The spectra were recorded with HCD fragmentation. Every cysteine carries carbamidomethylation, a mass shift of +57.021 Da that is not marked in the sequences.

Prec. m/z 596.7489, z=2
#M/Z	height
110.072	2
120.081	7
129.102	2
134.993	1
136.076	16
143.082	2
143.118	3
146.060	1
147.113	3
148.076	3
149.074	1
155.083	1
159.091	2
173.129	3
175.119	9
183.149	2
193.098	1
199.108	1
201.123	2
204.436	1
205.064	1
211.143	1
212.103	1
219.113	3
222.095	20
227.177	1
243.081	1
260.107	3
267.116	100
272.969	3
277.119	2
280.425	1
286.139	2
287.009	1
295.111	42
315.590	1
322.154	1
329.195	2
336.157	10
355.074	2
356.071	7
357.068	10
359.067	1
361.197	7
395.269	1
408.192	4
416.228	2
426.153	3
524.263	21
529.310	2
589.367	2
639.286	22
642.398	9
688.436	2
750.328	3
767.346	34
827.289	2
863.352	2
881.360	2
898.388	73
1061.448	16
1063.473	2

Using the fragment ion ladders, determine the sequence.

The uncharged mass of the precursor at m/z 596.7489 (2+) is 1191.483 Da.

y series, read from the C-terminus, beginning at water plus a proton (19.018):
y1 175.119: +156.101 = R
y2 361.197: +186.078 = W
y3 524.263: +163.066 = Y
y4 639.286: +115.023 = D
y5 767.346: +128.060 = Q
y6 898.388: +131.042 = M
y7 1061.448: +163.060 = Y
Delta (MH+ - last y): 131.04 = M

b ladder from the N-terminus, baseline proton = 1.007:
b2 295.111: +294.104 = possibly F + M(+15.99), or M + Y
b3 426.153: +131.042 = M

The match is the peptide MYMQDYWR. Its calculated mass is 1191.484 Da.

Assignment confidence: 0.99
Fragment ions: 136.076 (immonium Y); 159.091 (immonium W); 175.119 (y1); 260.107 (int MQ); 267.116 (a2); 295.111 (b2); 361.197 (y2); 426.153 (b3); 524.263 (y3); 639.286 (y4); 750.328 (y5-NH3); 767.346 (y5); 881.360 (y6-NH3); 898.388 (y6); 1061.448 (y7)